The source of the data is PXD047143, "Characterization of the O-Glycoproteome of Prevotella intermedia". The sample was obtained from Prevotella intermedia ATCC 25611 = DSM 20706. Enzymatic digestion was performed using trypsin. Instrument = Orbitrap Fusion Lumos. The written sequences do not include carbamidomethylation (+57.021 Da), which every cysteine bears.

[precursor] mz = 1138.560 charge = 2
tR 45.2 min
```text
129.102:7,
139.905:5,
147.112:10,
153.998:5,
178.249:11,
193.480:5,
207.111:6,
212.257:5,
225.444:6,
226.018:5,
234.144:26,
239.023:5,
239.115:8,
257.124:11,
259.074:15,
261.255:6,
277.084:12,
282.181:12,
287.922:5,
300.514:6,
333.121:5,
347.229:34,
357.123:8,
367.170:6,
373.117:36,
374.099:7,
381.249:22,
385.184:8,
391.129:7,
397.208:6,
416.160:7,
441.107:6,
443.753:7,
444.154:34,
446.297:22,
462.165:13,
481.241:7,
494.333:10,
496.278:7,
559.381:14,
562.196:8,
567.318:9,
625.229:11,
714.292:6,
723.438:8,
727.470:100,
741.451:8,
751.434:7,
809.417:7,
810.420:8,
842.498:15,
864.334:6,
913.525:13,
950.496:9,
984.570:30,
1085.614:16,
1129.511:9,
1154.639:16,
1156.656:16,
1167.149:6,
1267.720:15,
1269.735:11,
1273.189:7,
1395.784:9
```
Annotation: none made
Possible peptides: not identified